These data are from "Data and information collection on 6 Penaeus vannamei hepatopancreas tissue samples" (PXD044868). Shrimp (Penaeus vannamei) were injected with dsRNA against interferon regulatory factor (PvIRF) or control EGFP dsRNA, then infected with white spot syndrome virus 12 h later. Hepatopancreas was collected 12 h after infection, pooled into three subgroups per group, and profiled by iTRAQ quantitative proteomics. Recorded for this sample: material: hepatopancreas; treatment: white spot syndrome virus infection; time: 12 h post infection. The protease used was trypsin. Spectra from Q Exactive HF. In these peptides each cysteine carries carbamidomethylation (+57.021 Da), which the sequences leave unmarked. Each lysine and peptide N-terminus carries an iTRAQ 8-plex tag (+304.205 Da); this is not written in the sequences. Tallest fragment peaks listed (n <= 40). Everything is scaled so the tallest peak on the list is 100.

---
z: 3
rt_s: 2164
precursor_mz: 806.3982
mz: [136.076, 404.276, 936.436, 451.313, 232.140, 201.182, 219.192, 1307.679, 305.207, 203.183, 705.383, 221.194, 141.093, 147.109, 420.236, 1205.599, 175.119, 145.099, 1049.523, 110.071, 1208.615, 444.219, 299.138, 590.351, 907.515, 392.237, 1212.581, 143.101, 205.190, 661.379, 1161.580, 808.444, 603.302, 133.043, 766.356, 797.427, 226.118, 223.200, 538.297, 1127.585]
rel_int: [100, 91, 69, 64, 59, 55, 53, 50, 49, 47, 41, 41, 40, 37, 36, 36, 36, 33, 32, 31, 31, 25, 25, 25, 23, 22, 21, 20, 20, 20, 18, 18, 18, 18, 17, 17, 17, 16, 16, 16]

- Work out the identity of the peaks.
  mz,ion
110.071,immonium H
133.043,immonium C(cam)
136.076,immonium Y
175.119,y1+
232.140,y2+
420.236,b1+
444.219,y4+
603.302,y11++
661.379,b4+
766.356,y7+
936.436,b6+
1049.523,b7+
1205.599,y11+
1212.581,b8+

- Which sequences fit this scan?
  DLGACDIYPQTIAHNPN(+0.98)GR
ID confidence: almost certain
Runners-up: none found